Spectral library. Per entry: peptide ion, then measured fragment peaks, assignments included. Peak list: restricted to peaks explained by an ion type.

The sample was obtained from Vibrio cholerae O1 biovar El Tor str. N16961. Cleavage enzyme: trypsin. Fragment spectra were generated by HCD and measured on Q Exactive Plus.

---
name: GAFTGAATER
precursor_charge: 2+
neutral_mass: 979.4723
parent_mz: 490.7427
peakList:
  101.071: 95  # a2
  102.055: 83  # E immonium
  120.080: 999  # F immonium
  129.065: 58  # b2
  158.092: 56  # y1-NH3
  175.118: 280  # y1
  221.127: 110  # internal FT-CO
  230.112: 53  # internal TGA
  231.112: 51  # internal FT-H2O
  249.122: 76  # internal FT
  276.132: 68  # b3
  387.199: 101  # y3-H2O
  405.206: 51  # y3
  417.705: 28  # y8-H2O 2+
  476.245: 91  # y4
  547.282: 96  # y5
  604.302: 599  # y6
  705.350: 428  # y7
  834.407: 62  # y8-H2O
  852.412: 91  # y8
ID confidence: 99%

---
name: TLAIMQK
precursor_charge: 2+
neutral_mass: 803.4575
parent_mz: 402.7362
peakList:
  101.071: 168  # Q immonium
  104.053: 104  # M immonium
  129.102: 449  # y1-H2O
  130.086: 153  # y1-NH3
  147.112: 194  # y1
  187.144: 999  # a2
  197.129: 37  # b2-H2O
  215.139: 140  # b2
  258.143: 124  # y2-NH3
  275.169: 50  # y2
  316.166: 53  # internal AIM
  406.210: 248  # y3
  519.294: 36  # y4
  590.331: 410  # y5
ID confidence: 99%

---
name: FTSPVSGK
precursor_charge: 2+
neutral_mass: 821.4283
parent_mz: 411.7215
peakList:
  120.081: 999  # F immonium
  129.102: 95  # y1-H2O
  130.086: 37  # y1-NH3
  147.112: 61  # y1
  157.097: 44  # internal SP-CO
  167.081: 14  # internal SP-H2O
  169.133: 43  # internal PV-CO
  185.091: 42  # internal SP
  186.123: 17  # y2-H2O
  197.128: 41  # internal PV
  204.134: 71  # y2
  221.128: 355  # a2
  231.112: 195  # b2-H2O
  244.147: 47  # y5 2+
  249.122: 100  # b2
  266.149: 53  # internal SPV-H2O
  273.155: 26  # y3-H2O
  278.657: 23  # y6-H2O 2+
  284.159: 67  # internal SPV
  291.165: 373  # y3
  318.144: 40  # b3-H2O
  341.182: 19  # internal PVSG
  371.190: 43  # internal SPVS
  385.205: 14  # internal TSPV
  390.233: 76  # y4
  469.274: 33  # y5-H2O
  487.286: 349  # y5
  556.307: 76  # y6-H2O
  574.318: 500  # y6
  657.353: 21  # y7-H2O
  675.365: 237  # y7
ID confidence: 99%

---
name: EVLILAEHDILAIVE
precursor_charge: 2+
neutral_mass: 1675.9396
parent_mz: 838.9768
peakList:
  102.054: 29  # a1
  148.060: 261  # y1
  157.133: 60  # internal LA-CO
  185.128: 118  # internal LA
  185.164: 157  # internal VL-CO
  201.122: 99  # a2
  213.159: 203  # internal VL
  229.117: 167  # b2
  247.127: 714  # y2
  284.194: 46  # internal AIV
  298.209: 33  # internal ILA
  324.190: 35  # b3-H2O
  342.200: 165  # b3
  360.211: 46  # y3
  437.274: 76  # b4-H2O
  453.171: 31  # internal AEHD
  455.284: 79  # b4
  510.768: 48  # b9 2+
  546.289: 28  # y10-H2O 2+
  567.316: 93  # b10 2+
  602.832: 30  # y11-H2O 2+
  623.855: 47  # b11 2+
  624.354: 52  # b11 2+ iso1
  639.406: 28  # b6
  768.448: 40  # b7
  877.508: 34  # a8
  905.503: 123  # b8
  1002.522: 58  # b9-H2O
  1020.530: 430  # b9
  1105.615: 76  # a10
  1115.603: 112  # b10-H2O
  1133.614: 742  # b10
  1204.652: 69  # y11-H2O
  1228.683: 60  # b11-H2O
  1246.699: 452  # b11
  1289.738: 27  # a12
  1299.722: 72  # b12-H2O
  1317.734: 999  # b12
  1430.819: 184  # b13
ID confidence: 99%

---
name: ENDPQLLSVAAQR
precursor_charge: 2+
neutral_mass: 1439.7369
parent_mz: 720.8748
peakList:
  101.071: 54  # Q immonium
  102.055: 42  # a1
  175.119: 98  # y1
  198.123: 42  # internal PQ-CO
  226.083: 181  # b2-H2O
  226.118: 490  # internal PQ
  244.093: 35  # b2
  286.150: 26  # y2-NH3
  303.176: 55  # y2
  339.202: 173  # internal PQL
  341.108: 120  # b3-H2O
  341.146: 69  # internal DPQ
  359.118: 57  # b3
  374.213: 128  # y3
  438.160: 64  # b4-H2O
  445.250: 276  # y4
  452.286: 54  # internal PQLL
  454.228: 44  # internal DPQL
  455.185: 73  # internal NDPQ
  533.306: 69  # y10-NH3 2+
  541.818: 190  # y10 2+
  544.319: 200  # y5
  566.219: 164  # b5-H2O
  584.227: 34  # b5
  631.350: 999  # y6
  679.302: 112  # b6-H2O
  680.292: 48  # b6-NH3
  697.310: 78  # b6
  744.434: 887  # y7
  810.398: 56  # b7
  857.518: 541  # y8
  968.552: 62  # y9-NH3
  985.576: 150  # y9
  1065.593: 27  # y10-NH3
  1082.629: 498  # y10
  1197.656: 89  # y11
ID confidence: 99%

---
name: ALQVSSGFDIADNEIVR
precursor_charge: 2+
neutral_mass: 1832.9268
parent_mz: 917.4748
peakList:
  101.071: 571  # Q immonium
  157.133: 270  # a2
  175.119: 302  # y1
  185.128: 363  # b2
  200.139: 188  # internal QV-CO
  228.134: 194  # internal QV
  242.149: 157  # internal LQ
  244.093: 90  # internal NE
  313.187: 972  # b3
  357.176: 82  # internal NEI
  387.270: 102  # y3
  412.255: 203  # b4
  630.357: 469  # y5
  745.385: 186  # y6
  816.418: 695  # y7
  929.504: 391  # y8
  1044.532: 426  # y9
  1191.599: 260  # y10
  1248.622: 576  # y11
  1335.654: 628  # y12
  1404.684: 97  # y13-H2O
  1422.686: 999  # y13
  1521.753: 365  # y14
ID confidence: 99%